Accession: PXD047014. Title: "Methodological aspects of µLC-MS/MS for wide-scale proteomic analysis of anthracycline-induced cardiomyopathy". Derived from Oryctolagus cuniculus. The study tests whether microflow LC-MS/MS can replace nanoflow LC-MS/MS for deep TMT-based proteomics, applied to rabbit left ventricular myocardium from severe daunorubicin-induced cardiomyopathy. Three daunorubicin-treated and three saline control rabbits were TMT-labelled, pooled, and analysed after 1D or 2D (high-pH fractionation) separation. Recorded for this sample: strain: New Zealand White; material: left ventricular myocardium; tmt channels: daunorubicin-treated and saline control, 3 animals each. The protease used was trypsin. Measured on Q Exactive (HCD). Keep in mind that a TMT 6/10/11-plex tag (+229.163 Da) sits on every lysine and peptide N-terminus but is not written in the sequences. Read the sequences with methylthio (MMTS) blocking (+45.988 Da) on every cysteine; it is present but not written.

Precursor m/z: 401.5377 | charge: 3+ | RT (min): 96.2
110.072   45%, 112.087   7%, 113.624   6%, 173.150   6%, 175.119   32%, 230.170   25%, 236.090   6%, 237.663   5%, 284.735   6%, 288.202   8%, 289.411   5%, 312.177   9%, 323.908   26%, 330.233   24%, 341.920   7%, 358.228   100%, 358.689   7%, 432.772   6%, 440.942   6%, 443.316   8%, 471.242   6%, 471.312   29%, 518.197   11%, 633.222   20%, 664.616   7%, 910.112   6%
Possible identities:
1. QLVDGCHR	firm
Precursor mass error: +1.1 ppm
Share of listed intensity explained: 73%
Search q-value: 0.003
From protein: Alpha-1-syntrophin (SNTA1, Q28626)
Observed mass: 1201.591 Da
Residues the ladder does not order: G5-C6
Identified fragments:
mz,ion
175.119,y1
312.177,y2
518.197,y4
633.222,y5
358.228,b1
471.312,b2
330.233,a1
443.316,a2
110.072,imm(H)
112.087,imm(R-NH3)
230.170,tag ion